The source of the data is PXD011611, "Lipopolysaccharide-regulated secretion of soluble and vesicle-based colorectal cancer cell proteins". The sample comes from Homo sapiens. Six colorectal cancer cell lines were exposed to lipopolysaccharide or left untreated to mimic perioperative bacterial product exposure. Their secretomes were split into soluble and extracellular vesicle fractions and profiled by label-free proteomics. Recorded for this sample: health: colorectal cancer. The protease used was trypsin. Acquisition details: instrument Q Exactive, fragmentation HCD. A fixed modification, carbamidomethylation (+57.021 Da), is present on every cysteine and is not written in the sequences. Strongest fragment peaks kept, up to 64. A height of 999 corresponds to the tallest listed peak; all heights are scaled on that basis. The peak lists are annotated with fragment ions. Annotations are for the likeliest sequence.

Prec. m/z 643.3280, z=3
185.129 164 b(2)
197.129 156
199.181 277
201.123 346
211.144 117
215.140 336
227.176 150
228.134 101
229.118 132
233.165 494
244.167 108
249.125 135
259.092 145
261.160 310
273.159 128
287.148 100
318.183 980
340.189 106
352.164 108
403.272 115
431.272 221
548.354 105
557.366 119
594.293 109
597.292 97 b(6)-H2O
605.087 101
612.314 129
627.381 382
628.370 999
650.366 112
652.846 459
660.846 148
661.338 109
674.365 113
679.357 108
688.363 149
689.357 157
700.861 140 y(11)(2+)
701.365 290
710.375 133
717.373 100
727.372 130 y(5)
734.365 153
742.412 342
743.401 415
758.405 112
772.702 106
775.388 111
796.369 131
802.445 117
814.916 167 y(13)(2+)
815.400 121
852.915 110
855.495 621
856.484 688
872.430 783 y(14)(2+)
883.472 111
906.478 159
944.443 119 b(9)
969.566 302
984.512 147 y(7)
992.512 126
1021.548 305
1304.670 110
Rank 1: ALDDISESIKELQ[Deamidated]FYR [weak, 55%]
Precursor neutral mass: 1926.962 Da